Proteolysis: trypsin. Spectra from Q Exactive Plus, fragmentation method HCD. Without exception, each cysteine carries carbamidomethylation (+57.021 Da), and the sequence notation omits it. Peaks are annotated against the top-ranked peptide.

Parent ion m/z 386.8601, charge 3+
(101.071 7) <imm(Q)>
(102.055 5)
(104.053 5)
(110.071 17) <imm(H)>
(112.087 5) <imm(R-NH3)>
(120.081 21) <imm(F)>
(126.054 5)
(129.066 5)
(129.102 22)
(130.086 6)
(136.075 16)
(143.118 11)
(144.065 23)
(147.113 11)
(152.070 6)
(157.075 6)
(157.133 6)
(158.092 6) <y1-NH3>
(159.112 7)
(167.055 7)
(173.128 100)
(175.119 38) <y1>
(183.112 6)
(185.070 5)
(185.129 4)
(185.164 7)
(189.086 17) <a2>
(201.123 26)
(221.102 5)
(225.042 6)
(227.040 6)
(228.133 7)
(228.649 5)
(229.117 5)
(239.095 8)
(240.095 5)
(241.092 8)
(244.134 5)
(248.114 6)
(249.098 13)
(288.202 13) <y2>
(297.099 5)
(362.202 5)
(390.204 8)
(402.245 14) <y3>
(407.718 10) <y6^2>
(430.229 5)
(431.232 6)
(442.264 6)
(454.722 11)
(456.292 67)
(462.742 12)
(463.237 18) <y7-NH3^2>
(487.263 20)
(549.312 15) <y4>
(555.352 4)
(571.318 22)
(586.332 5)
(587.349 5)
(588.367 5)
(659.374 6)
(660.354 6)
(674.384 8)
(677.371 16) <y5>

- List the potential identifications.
  DTQHQFNLR - 0.99

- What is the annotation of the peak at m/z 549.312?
  The ion at m/z 549.312 is y4, corresponding to the last 4 residues (FNLR), charge 1+.

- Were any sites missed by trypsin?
  It has none.

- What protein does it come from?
  ubiquitinyl hydrolase 1 (AXG93_2334s1170, A0A176W5H6), residues 149 to 157; the same sequence is also encoded elsewhere (other genes: 1).

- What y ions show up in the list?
  y1, y2, y3, y4, y5 and y6.